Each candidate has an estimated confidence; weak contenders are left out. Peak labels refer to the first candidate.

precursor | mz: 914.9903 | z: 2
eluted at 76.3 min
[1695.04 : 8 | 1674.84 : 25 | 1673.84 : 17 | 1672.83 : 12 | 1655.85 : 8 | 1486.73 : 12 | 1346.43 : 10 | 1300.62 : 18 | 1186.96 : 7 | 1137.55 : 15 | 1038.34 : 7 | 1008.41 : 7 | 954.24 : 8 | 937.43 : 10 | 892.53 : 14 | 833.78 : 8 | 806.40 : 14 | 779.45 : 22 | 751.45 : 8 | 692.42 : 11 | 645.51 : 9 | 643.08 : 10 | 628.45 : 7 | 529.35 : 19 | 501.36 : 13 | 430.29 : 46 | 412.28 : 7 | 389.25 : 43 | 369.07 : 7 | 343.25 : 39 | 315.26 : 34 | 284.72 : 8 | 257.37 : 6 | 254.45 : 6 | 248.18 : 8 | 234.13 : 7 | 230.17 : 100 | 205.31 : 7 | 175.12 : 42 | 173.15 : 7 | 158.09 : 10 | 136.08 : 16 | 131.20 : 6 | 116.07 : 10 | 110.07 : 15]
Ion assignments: y1 (175.12); y3 (389.25); y8 (806.40); y9 (937.43); y11 (1137.55); y12 (1300.62); b1 (343.25); b2 (430.29); b3 (529.35); b4 (692.42); b5 (779.45); b6 (892.53); y1-NH3 (158.09); b2-H2O (412.28); a1 (315.26); a3 (501.36); a5 (751.45); imm(Y) (136.08); whole tag (230.17)
Best match: [TMT6plex]-ISVYSIMGGSTDTLR
Probability correct: 99%
Close rivals: none found
Formula: C76[13C]4H134N19[15N]O26S
Monoisotopic mass: 1827.9603 Da
Bonds covered: 9 of 14
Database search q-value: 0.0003
Order taken from the database: G8-D12, T13-L14

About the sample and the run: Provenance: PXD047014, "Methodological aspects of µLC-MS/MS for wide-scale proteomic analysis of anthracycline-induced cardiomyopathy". Material from Oryctolagus cuniculus was analysed. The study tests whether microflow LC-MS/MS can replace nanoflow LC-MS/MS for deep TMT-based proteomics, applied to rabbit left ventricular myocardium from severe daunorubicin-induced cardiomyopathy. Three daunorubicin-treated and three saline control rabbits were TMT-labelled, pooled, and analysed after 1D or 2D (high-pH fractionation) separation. Sample conditions: strain: New Zealand White; material: left ventricular myocardium; tmt channels: daunorubicin-treated and saline control, 3 animals each. The protein sample was treated with trypsin for digestion. Instrument: Q Exactive (fragmentation by HCD).